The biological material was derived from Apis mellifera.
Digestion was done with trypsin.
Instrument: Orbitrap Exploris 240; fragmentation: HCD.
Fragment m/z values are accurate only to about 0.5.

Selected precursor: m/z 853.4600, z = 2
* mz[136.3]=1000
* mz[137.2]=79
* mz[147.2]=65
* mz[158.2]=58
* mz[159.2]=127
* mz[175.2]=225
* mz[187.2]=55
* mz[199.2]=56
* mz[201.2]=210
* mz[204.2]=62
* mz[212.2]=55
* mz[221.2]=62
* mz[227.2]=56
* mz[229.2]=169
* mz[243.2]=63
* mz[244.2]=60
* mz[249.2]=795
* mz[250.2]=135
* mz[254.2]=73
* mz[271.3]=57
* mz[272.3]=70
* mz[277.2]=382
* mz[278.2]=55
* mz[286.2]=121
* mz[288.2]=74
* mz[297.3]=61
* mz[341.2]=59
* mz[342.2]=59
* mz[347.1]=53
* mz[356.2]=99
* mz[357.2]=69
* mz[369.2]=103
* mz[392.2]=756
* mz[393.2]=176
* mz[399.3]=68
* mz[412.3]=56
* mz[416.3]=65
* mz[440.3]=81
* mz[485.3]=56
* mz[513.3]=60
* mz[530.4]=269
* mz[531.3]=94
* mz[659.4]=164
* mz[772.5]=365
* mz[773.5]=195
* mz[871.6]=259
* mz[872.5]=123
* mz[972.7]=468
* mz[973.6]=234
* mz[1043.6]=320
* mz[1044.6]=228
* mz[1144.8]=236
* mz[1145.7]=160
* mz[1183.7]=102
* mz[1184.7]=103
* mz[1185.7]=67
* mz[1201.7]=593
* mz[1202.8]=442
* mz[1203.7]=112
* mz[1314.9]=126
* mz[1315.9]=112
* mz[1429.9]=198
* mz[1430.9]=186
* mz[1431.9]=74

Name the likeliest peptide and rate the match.
YLDLGTATVLENQLR
Estimated probability: 0.99

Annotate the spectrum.
y1 (175.2); y2 (288.2); y3 (416.3); y4 (530.4); y5 (659.4); y6 (772.5); y7 (871.6); y8 (972.7); y9 (1043.6); y10 (1144.8); y11 (1201.7); y12 (1314.9); y13 (1429.9); b2 (277.2); b3 (392.2); y1-NH3 (158.2); y2-NH3 (271.3); y3-NH3 (399.3); y4-NH3 (513.3); y11-H2O (1183.7); y11-NH3 (1184.7); a2 (249.2); b3 M+1 (393.2); y4 M+1 (531.3); y6 M+1 (773.5); y7 M+1 (872.5); y8 M+1 (973.6); y9 M+1 (1044.6); y10 M+1 (1145.7); y11-NH3 M+1 (1185.7); y11 M+1 (1202.8); y12 M+1 (1315.9); y13 M+1 (1430.9)

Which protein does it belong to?
Eukaryotic translation initiation factor 3 subunit H (Eif3h, A0A7M6UEB4), residues 209 to 223.